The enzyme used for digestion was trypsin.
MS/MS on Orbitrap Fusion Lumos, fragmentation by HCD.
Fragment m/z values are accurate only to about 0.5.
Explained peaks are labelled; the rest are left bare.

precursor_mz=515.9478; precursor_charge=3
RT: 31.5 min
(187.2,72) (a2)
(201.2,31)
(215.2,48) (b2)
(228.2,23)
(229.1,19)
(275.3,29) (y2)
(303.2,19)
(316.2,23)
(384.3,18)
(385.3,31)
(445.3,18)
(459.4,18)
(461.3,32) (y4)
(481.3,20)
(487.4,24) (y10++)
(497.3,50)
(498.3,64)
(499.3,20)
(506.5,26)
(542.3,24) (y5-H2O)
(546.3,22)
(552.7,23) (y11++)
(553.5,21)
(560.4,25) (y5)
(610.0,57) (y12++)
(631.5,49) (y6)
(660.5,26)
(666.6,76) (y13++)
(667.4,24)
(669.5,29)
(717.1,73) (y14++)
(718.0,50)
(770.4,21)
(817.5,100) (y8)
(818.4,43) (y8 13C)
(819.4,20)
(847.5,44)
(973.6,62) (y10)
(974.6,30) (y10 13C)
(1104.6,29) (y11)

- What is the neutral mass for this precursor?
  1544.822 Da, the result of (m/z minus 1.00728) times 3.

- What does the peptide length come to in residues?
  The peptide is 15 residues long.

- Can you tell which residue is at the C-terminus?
  The residue is lysine (K).

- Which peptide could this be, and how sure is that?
  ITLNMGVGEAVADKK, probability 99%

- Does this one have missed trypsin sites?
  Missed sites: 1, after K14.